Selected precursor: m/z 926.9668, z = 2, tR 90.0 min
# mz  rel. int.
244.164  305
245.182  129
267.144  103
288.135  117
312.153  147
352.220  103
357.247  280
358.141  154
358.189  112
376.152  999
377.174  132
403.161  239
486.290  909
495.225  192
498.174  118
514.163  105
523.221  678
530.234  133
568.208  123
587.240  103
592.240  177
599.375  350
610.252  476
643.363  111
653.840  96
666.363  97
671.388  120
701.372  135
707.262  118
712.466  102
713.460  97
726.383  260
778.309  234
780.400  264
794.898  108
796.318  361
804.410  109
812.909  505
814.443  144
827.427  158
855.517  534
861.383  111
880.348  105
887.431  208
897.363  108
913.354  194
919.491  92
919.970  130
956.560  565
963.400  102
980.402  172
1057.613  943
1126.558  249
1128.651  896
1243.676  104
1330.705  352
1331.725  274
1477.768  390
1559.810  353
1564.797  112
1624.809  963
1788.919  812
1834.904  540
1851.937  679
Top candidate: DLM[+15.9949]FSDSITDLIELPK (prob. 99%)
Precursor error: +0.8 ppm
Explained intensity: 44%
Order not fixed by the main ion series: D1-L2, S7-L11, P15-K16
Explained peaks: 244.164 (y2+); 357.247 (y3+); 486.290 (y4+); 599.375 (y5+); 1128.651 (y10+); 1243.676 (y11+); 1330.705 (y12+); 1477.768 (y13+); 1624.809 (y14+); 812.909 (y14++); 376.152 (b3+); 523.221 (b4+); 610.252 (b5+); 312.153 (b3-CH4SO+); 358.141 (b3-H2O+); 592.240 (b5-H2O+); 707.262 (b6-H2O+); 495.225 (a4+)

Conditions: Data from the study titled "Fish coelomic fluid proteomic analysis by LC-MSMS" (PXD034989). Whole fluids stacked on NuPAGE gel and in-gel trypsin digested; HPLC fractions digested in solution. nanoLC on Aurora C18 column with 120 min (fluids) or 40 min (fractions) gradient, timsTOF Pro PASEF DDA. Enzyme used for proteolysis: trypsin. Tandem mass spectra were obtained on timsTOF Pro.